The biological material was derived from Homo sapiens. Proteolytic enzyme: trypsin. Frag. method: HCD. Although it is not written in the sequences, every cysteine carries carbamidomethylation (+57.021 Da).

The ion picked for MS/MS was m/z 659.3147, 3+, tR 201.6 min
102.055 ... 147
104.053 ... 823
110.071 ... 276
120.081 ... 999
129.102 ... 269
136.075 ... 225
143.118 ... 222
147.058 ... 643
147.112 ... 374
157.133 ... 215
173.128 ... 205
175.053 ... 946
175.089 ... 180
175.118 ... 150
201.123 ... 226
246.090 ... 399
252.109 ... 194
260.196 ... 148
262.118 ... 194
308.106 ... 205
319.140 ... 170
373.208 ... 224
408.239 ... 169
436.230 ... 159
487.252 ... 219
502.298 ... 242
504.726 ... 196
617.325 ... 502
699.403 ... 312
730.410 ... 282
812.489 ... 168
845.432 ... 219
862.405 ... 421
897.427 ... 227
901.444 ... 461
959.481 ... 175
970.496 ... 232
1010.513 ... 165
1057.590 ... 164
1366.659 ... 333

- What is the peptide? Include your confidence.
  {"[Carbamyl]-MALNHPYFNDLDNQIK": "high"}

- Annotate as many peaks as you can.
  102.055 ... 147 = ?
104.053 ... 823 = imm(M)
110.071 ... 276 = imm(H)
120.081 ... 999 = imm(F)
129.102 ... 269 = y(1)-H2O
136.075 ... 225 = imm(Y)
143.118 ... 222 = ?
147.058 ... 643 = a(1)
147.112 ... 374 = y(1)
157.133 ... 215 = ?
173.128 ... 205 = ?
175.053 ... 946 = b(1)
175.089 ... 180 = ?
175.118 ... 150 = ?
201.123 ... 226 = ?
246.090 ... 399 = b(2)
252.109 ... 194 = internal NH
260.196 ... 148 = y(2)
262.118 ... 194 = internal FN
308.106 ... 205 = ?
319.140 ... 170 = ?
373.208 ... 224 = ?
408.239 ... 169 = ?
436.230 ... 159 = internal ALNH
487.252 ... 219 = ?
502.298 ... 242 = y(4)
504.726 ... 196 = ?
617.325 ... 502 = y(5)
699.403 ... 312 = ?
730.410 ... 282 = y(6)
812.489 ... 168 = ?
845.432 ... 219 = y(7)
862.405 ... 421 = ?
897.427 ... 227 = ?
901.444 ... 461 = y(15)²⁺
959.481 ... 175 = y(8)
970.496 ... 232 = ?
1010.513 ... 165 = ?
1057.590 ... 164 = ?
1366.659 ... 333 = y(11)